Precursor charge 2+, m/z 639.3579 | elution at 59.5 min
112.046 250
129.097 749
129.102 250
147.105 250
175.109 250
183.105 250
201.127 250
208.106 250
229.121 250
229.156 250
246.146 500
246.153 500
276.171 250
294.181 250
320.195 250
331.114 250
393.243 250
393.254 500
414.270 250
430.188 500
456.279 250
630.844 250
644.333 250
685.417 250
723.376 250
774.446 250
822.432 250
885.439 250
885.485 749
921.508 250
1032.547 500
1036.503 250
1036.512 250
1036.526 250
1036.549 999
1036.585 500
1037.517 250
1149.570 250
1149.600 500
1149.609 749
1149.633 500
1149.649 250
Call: KLDVVSNEVFK
Reliability: 99%
Mods: none; Molecular formula: C58H96N14O18; Calculated monoisotopic mass: 1276.7027 Da; Precursor mass error: -1.1 ppm; Matched intensity: 29%; Bonds covered: 7 of 10; From protein: fructose-bisphosphatase (CHLRE_12g510650v5, A8IKQ0); Location: 140-150; Organism: Chlamydomonas reinhardtii; Measured neutral mass: 1276.701 Da
What each peak is: b8 at 885.485, y10 at 1149.609, y3 at 393.254, y1-H2O at 129.102, y2-H2O at 276.171, y2 at 294.181, b4 at 456.279, prec-NH3 2+ at 630.844, y6 at 723.376, y7 at 822.432, y8 at 921.508, y9 at 1036.526

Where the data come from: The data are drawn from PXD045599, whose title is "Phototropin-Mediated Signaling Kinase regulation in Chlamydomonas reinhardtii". The sample was taken from Chlamydomonas reinhardtii. The proteins had been digested by trypsin. Instrument = TripleTOF 5600.